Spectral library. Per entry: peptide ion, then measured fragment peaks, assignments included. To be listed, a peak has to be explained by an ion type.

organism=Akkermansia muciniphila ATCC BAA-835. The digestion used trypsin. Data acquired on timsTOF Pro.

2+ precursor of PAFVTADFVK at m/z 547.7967
    {1094.584, 100.0} p
    {680.357, 75.2} y6
    {926.493, 63.9} y8
    {779.426, 57.1} y7
    {997.533, 39.8} y9
    {316.164, 32.1} b3
    {702.341, 19.2} b7
    {579.311, 18.7} y5
    {415.234, 12.8} b4
    {393.248, 12.7} y3
    {508.274, 10.2} y4
    {849.411, 9.2} b8
    {387.238, 8.5} a4
    {435.185, 6.4} internal TADF
    {288.118, 5.6} internal TAD
    {516.279, 4.9} b5
    {498.271, 4.2} b5-H2O
    {831.401, 4.2} b8-H2O
    {387.185, 4.0} internal VTAD
    {246.181, 3.5} y2
    {587.314, 3.1} b6
    {348.191, 2.5} internal FVT
    {569.305, 2.4} b6-H2O
Reliability: very strong, 99%

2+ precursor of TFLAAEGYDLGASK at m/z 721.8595
    {1081.511, 100.0} b10
    {810.393, 94.8} y8
    {1194.599, 83.4} y12
    {1010.474, 78.7} y10
    {939.439, 74.2} y9
    {362.207, 54.8} b3
    {433.245, 52.8} b4
    {249.122, 36.9} b2
    {221.128, 33.2} a2
    {504.282, 32.6} b5
    {633.318, 30.0} b6
    {590.314, 27.5} y6
    {753.375, 17.0} y7
    {1341.658, 14.6} y13
    {475.284, 11.4} y5
    {385.207, 8.8} internal LAAE
    {615.306, 7.4} b6-H2O
    {671.330, 7.3} y13++
    {405.248, 6.8} a4
Reliability: very strong, 99%

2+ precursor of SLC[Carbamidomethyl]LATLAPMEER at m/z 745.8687
    {732.331, 100.0} y6
    {661.295, 88.8} y5
    {946.461, 72.2} y8
    {1017.497, 64.3} y9
    {1290.623, 48.5} y11
    {361.153, 46.7} b3
    {545.266, 38.0} b5
    {845.409, 32.2} y7
    {628.306, 26.8} b6-H2O
    {741.390, 25.2} b7-H2O
    {812.426, 19.1} b8-H2O
    {1272.601, 16.1} y11-H2O
    {474.234, 15.6} b4
    {1130.586, 10.5} y10
    {345.157, 8.8} internal C[Carbamidomethyl]LA
    {759.405, 8.2} b7
    {731.405, 7.0} a7
Reliability: very strong, 99%

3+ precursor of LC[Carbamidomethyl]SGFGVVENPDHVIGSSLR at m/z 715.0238
    {2143.054, 100.0} p
    {1869.945, 42.6} y18
    {1578.824, 14.9} y15
    {662.333, 10.8} y12++
    {1521.795, 10.1} y14
    {677.329, 8.4} y19+++
    {1782.909, 5.8} y17
    {246.127, 5.6} a2
    {731.434, 4.9} y7
    {632.375, 4.6} y6
    {863.944, 4.6} y16++ iso1
    {519.292, 4.3} y5
    {452.156, 3.9} internal C[Carbamidomethyl]SGF
    {465.243, 3.9} internal DHVI
    {565.242, 3.6} b5
    {863.442, 3.4} y16++
    {540.785, 3.1} y10++
Reliability: very strong, 99%